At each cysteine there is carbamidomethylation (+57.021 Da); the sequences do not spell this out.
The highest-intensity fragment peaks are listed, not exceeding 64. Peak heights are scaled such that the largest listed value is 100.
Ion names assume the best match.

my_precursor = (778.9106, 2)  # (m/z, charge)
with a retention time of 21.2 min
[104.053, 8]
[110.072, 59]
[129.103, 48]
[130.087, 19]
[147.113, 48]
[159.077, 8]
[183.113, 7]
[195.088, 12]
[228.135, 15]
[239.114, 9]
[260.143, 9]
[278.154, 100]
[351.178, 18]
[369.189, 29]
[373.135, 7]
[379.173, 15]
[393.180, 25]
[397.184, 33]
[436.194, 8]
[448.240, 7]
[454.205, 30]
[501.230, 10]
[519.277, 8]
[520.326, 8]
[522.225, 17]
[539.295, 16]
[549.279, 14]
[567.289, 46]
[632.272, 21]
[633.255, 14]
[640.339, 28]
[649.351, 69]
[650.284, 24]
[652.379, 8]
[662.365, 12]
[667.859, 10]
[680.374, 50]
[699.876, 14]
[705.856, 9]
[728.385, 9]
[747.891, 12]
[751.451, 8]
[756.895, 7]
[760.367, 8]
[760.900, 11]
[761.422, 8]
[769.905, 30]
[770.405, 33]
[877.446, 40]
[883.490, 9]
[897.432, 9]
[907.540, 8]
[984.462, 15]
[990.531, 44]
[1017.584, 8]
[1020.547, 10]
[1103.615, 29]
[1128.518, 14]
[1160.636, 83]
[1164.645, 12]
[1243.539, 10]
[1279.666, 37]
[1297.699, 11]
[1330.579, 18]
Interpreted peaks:
* 147.113 = y1
* 278.154 = y2
* 393.180 = y3
* 522.225 = y4
* 650.284 = y5
* 877.446 = y7
* 990.531 = y8
* 1103.615 = y9
* 1160.636 = y10
* 1297.699 = y11
* 649.351 = y11²⁺
* 699.876 = y12²⁺
* 728.385 = y13²⁺
* 159.077 = b2
* 397.184 = b4
* 454.205 = b5
* 567.289 = b6
* 680.374 = b7
* 907.540 = b9
* 1164.645 = b11
* 1279.666 = b12
* 640.339 = b12²⁺
* 705.856 = b13²⁺
* 129.103 = y1-H2O
* 130.087 = y1-NH3
* 260.143 = y2-H2O
* 632.272 = y5-H2O
* 633.255 = y5-NH3
* 760.367 = y6-H2O
* 379.173 = b4-H2O
* 436.194 = b5-H2O
* 549.279 = b6-H2O
* 662.365 = b7-H2O
* 1017.584 = b10-H2O
* 369.189 = a4
* 539.295 = a6
* 652.379 = a7
* 769.905 = precursor-H2O²⁺
* 195.088 = int HG
* 239.114 = int TH
* 373.135 = int QED
* 501.230 = int KQED
* 104.053 = Imm-M
* 110.072 = Imm-H
* 770.405 = precursor-H2O²⁺ isotope
Candidate: TGTHGLLVKQEDMK (secure, 99%)
Modifications: none
Calculated monoisotopic mass: 1555.8028 Da
Precursor mass error: +2.5 ppm
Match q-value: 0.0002
Protein match: Alpha-2-macroglobulin (A2M, P01023)
Position in protein: 508-521
Protein's organism: Homo sapiens
Precursor neutral mass: 1555.807 Da
Residues the ladder does not order: V8-K9

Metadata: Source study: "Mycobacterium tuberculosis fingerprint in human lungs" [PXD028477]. Organisms in this study: Homo sapiens and Mycobacterium tuberculosis H37Rv. Conditions of this sample: material: exhaled breath condensate; extract: total protein, trypsin digest. The sample was digested using trypsin. Note that the instrument was Q Exactive HF-X.